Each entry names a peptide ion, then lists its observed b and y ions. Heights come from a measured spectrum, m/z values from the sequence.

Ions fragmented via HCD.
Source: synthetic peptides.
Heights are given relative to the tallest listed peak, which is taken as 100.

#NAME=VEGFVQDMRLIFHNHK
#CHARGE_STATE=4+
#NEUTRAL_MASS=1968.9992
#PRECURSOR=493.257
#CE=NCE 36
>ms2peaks
147.113 (44.8) "y1"
229.118 (82.8) "b2"
284.172 (62.1) "y2"
286.140 (10.3) "b3"
398.215 (44.8) "y3"
433.208 (24.1) "b4"
535.274 (31.0) "y4"
598.329 (75.9) "y9++"
655.843 (55.2) "y10++"
682.342 (50.0) "y5"
719.872 (100.0) "y11++"
769.406 (68.9) "y12++"
871.451 (29.3) "y14++"

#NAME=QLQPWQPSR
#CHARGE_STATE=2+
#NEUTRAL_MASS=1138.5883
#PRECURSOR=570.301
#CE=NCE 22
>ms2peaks
242.150 (17.0) "b2"
359.204 (38.0) "y3"
370.208 (26.0) "b3"
385.701 (35.0) "y6++"
449.730 (10.0) "y7++"
487.262 (9.0) "y4"
653.341 (3.0) "b5"
673.342 (3.0) "y5"
770.394 (100.0) "y6"
781.399 (6.0) "b6"
898.453 (24.0) "y7"

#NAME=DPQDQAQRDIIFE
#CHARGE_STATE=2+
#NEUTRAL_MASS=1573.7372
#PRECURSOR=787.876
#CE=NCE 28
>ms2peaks
148.060 (12.0) "y1"
213.087 (5.0) "b2"
295.129 (100.0) "y2"
341.146 (9.0) "b3"
408.213 (8.0) "y3"
456.173 (9.0) "b4"
470.218 (7.0) "b8++"
527.731 (75.0) "b9++"
584.273 (51.0) "b10++"
640.815 (25.0) "b11++"
655.268 (5.0) "b6"
714.349 (8.0) "b12++"
730.362 (3.0) "y12++"
783.327 (3.0) "b7"
792.425 (6.0) "y6"
920.484 (6.0) "y7"
939.428 (4.0) "b8"
991.521 (9.0) "y8"
1054.455 (16.0) "b9"
1119.579 (6.0) "y9"
1167.539 (34.0) "b10"
1234.606 (9.0) "y10"
1280.623 (42.0) "b11"
1362.665 (3.0) "y11"
1427.691 (2.0) "b12"

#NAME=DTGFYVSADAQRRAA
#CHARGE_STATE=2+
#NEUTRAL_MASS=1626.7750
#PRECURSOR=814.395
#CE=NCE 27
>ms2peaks
274.103 (2.0) "b3"
317.193 (2.0) "y3"
421.172 (5.0) "b4"
522.781 (1.0) "y10++"
584.235 (5.0) "b5"
604.313 (2.0) "y11++"
672.390 (20.0) "y6"
683.304 (6.0) "b6"
706.357 (4.0) "y13++"
734.352 (6.0) "b13++"
756.881 (100.0) "y14++"
769.871 (4.0) "b14++"
945.486 (2.0) "y9"
956.400 (4.0) "b9"
1044.554 (1.0) "y10"
1311.596 (1.0) "b12"

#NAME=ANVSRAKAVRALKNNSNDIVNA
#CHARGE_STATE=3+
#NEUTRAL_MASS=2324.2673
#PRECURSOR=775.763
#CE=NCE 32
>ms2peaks
186.087 (9.1) "b2"
204.098 (33.3) "y2"
285.156 (1.5) "b3"
303.166 (9.1) "y3"
527.317 (6.1) "b10++"
562.836 (1.5) "b11++"
619.378 (12.1) "b12++"
683.425 (7.6) "b13++"
740.447 (9.1) "b14++"
797.468 (9.1) "b15++"
840.984 (4.5) "b16++"
898.006 (9.1) "b17++"
955.519 (100.0) "b18++"
1012.061 (36.4) "b19++"
1061.596 (33.3) "b20++"